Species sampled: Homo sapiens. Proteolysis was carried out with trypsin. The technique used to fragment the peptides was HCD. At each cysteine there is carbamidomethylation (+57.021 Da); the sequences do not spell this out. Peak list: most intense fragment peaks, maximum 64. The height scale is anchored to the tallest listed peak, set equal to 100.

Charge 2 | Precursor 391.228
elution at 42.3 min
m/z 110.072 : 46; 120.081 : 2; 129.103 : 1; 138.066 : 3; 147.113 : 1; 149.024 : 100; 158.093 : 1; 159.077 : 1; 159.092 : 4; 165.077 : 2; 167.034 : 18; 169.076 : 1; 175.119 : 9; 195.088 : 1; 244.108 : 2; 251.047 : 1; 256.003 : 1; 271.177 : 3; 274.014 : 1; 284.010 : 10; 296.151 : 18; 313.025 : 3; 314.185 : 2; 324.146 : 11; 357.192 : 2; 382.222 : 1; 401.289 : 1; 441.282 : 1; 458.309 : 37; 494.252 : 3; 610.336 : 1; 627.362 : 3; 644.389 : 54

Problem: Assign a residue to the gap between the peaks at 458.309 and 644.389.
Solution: Measured gap 186.080 versus residue mass 186.079: a match to tryptophan (W).

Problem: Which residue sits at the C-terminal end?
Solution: Arginine [R].

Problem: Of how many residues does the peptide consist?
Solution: Number of residues: 6.

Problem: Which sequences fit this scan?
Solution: HWGLIR (confidence 99%)

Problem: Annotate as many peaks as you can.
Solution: 644.389: y5 | 110.072: imm H | 458.309: y4 | 296.151: a2 | 324.146: b2 | 175.119: y1 | 159.092: imm W | 271.177: y2-NH3 | 627.362: y5-NH3 | 494.252: b4 | 357.192: int. WGL | 244.108: int. WG | 314.185: y5-NH3^2 | 158.093: y1-NH3 | 441.282: y4-NH3 | 382.222: prec-H2O^2 | 401.289: y3

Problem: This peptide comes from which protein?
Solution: Phosphorylase b kinase regulatory subunit alpha, skeletal muscle isoform (PHKA1, P46020), residues 822 to 827.